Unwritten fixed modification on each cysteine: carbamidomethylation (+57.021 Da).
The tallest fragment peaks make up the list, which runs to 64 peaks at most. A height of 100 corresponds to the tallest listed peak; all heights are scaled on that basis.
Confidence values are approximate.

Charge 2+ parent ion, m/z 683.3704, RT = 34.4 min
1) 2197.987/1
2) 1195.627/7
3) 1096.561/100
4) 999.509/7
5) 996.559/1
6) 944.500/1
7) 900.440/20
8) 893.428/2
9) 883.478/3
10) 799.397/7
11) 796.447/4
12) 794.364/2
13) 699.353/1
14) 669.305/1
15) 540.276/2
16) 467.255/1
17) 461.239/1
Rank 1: GLVPVTYFEGVGK
Assignment confidence: good, 90%
Could also be: nothing close
Modifications: none; Matched intensity: 89%; Protein match: Uncharacterized protein (PDIGIT_LOCUS10346, A0A9W4XX79)
Fragment assignments: internal PVTY = 461.239; y10-NH3++ = 540.276; y7 = 799.397; y8 = 900.440; y9 = 999.509; y10 = 1096.561; y11 = 1195.627

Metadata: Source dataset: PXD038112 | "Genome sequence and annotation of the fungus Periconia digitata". Material from Periconia digitata was analysed. Recorded for this sample: strain: Y3 (CNCM I-4278); material: mycelium. Proteolysis: trypsin. Instrument for these spectra: timsTOF Pro.